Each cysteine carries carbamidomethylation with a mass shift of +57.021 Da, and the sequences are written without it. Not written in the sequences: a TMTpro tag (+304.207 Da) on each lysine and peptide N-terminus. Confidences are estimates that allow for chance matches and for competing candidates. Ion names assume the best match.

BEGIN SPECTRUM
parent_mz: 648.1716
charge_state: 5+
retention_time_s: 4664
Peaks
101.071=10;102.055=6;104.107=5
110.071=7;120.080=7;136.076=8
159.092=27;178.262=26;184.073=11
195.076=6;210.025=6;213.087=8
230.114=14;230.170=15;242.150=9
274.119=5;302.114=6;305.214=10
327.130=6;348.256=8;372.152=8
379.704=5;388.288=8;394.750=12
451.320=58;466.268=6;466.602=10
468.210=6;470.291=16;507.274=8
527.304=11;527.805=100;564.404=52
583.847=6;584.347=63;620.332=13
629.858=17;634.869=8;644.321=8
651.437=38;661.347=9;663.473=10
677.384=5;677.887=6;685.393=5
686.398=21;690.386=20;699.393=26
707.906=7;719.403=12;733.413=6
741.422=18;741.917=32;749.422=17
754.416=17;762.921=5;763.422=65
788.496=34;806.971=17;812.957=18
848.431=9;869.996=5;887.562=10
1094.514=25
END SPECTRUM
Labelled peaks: y1 +K 451.320 | y2 +L 564.404 | y3 +S 651.437 | y4 +H 788.496 | y4²⁺ 394.750 | y5 +V 887.562 | y8²⁺ +NEQ 629.858 | y9²⁺ +L 686.398 | y11²⁺ +IQ 806.971 | b2 +SD 507.274 | b3²⁺ +K 470.291 | b4²⁺ +D 527.805 | b5²⁺ +L 584.347 | b7²⁺ +ET 699.393 | b8²⁺ +Q 763.422 | b9²⁺ +V 812.957 | y9-NH3²⁺ 677.887 | y10-H2O²⁺ 741.422 | y10-NH3²⁺ 741.917 | b7-H2O²⁺ 690.386 | b8-H2O²⁺ 754.416 | int TQ 230.114 | int IQ 242.150 | int NEQ 372.152 | imm Q 101.071 | imm E 102.055 | imm H 110.071 | intact tag 305.214
Best hit: SDKDLETQVIQLNEQVHSLK (99%)
Molecular formula: C123[13C]21H241N31[15N]6O45 | Monoisotopic mass: 3235.8234 Da | Share of listed intensity explained: 68% | Backbone bonds with an ion: 14 of 19 | From protein: Microtubule-associated protein RP/EB family member 2 (Mapre2, Q8R001) | Position in protein: 235-254 | Species: Mus musculus
Another precursor seems to contribute: SNNVEMDWVLK, 3+, precursor 648.36. Ions: b3 620.332 | y3 663.473 | b4 719.403 | b7 1094.514

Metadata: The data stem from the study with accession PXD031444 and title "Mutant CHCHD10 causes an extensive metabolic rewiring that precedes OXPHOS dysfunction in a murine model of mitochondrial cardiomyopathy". Species sampled: Mus musculus. Sample details: material: heart. Digestion: trypsin. Fragmentation was carried out by HCD, with Orbitrap Fusion Lumos as the instrument.